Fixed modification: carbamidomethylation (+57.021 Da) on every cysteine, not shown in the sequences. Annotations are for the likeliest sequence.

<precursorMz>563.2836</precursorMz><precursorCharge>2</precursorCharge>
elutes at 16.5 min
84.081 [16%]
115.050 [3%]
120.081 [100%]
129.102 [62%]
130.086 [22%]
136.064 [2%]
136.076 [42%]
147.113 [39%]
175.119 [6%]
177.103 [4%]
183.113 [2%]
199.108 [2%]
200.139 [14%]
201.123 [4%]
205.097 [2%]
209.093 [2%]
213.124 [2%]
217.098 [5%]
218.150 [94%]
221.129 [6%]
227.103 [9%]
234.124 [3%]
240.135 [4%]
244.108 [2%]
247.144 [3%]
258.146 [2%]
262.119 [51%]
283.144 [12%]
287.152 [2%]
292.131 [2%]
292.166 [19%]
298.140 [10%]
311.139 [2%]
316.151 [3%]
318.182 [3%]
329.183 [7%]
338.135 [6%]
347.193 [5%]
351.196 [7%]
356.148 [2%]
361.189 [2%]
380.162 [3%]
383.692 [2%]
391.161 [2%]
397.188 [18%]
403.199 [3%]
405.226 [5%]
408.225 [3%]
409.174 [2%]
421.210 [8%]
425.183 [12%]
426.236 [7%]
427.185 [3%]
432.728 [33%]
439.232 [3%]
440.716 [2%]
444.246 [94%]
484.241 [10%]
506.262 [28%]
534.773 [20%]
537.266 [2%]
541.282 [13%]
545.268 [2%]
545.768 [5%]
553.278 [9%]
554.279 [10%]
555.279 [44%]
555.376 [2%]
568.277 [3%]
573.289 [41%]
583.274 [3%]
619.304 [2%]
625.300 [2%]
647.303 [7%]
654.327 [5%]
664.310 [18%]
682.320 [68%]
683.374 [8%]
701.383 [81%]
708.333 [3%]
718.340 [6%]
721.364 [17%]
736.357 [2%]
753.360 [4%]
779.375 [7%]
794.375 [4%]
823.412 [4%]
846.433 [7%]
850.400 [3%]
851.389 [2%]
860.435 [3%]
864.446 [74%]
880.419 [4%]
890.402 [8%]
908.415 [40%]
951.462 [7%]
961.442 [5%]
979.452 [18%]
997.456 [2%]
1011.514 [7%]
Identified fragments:
  147.11 y(1) +K
  218.15 y(2) +A
  347.19 y(3) +E
  444.25 y(4) +P
  573.29 y(5) +E
  701.38 y(6) +K
  351.20 y(6)^2
  864.45 y(7) +Y
  432.73 y(7)^2
  1011.51 y(8) +F
  506.26 y(8)^2
  534.77 y(9)^2 +G
  115.05 b(2) +GG
  262.12 b(3) +F
  425.18 b(4) +Y
  553.28 b(5) +K
  682.32 b(6) +E
  779.38 b(7) +P
  908.42 b(8) +E
  979.45 b(9) +A
  129.10 y(1)-18
  130.09 y(1)-17
  200.14 y(2)-18
  201.12 y(2)-17
  329.18 y(3)-18
  426.24 y(4)-18
  555.28 y(5)-18
  683.37 y(6)-18
  846.43 y(7)-18
  244.11 b(3)-18
  664.31 b(6)-18
  890.40 b(8)-18
  961.44 b(9)-18
  234.12 a(3)
  397.19 a(4)
  654.33 a(6)
  880.42 a(8)
  951.46 a(9)
  554.28 precursor-18^2
  177.10 int GF-28
  199.11 int EP-28
  205.10 int GF
  209.09 int EP-18
  227.10 int EP
  240.14 int KE-18
  258.15 int KE
  283.14 int FY-28
  292.17 int YK
  298.14 int PEA
  311.14 int FY
  338.14 int EPE-18
  356.15 int EPE
  403.20 int YKE-18
  421.21 int YKE
  427.19 int EPEA
  439.23 int FYK
  484.24 int KEPE
  568.28 int FYKE
  84.08 imm. K-17
  120.08 imm. F
  136.08 imm. Y
Assignment: GGFYKEPEAK
Assignment confidence: confident, 99%
Chemical formula: C52H76N12O16 | Cleavages seen: 9 of 9 | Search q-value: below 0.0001 | Neutral mass: 1124.553 Da

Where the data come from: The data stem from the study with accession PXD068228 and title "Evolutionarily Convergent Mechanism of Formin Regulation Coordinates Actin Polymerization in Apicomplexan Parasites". The biological source of the sample is Toxoplasma gondii ME49. Sample details: strain: ME49; extract: in-gel tryptic digest. Cleaved with trypsin. Recorded on Orbitrap Eclipse.